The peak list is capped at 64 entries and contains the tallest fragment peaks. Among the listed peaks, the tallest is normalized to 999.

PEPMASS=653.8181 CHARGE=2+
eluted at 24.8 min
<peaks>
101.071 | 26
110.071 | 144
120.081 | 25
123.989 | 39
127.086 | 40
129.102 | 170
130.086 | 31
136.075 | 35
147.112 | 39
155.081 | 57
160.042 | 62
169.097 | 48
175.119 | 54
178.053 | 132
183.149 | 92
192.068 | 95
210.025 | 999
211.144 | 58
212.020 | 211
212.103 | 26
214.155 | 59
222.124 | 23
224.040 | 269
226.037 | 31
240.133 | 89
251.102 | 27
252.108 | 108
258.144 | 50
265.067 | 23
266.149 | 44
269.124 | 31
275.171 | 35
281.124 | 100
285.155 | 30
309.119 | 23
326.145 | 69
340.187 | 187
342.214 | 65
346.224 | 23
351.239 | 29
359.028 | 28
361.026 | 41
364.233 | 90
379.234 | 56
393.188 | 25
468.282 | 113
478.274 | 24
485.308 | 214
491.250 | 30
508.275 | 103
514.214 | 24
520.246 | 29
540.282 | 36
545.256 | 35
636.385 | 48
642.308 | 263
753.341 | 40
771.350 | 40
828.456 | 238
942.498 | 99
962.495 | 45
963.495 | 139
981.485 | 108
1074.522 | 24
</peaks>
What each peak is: 147.112 = y1 +K | 545.256 = y5 | 642.308 = y6 +P | 771.350 = y7 +E | 981.485 = y9 +PI | 491.250 = y9 2+ | 155.081 = b2 +GP | 212.103 = b3 +G | 326.145 = b4 +N | 129.102 = y1-H2O | 130.086 = y1-NH3 | 753.341 = y7-H2O | 309.119 = b4-NH3 | 127.086 = a2
Match: GPGNPIEPPADDK
Confidence: 80%
Other candidates: GPGNPIEPPEGDK, probability 5%
More than one peptide fits the precursor and some of the fragments.
Observed mass: 1305.622 Da

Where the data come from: The peptides come from proteins digested with trypsin. Run on Q Exactive HF.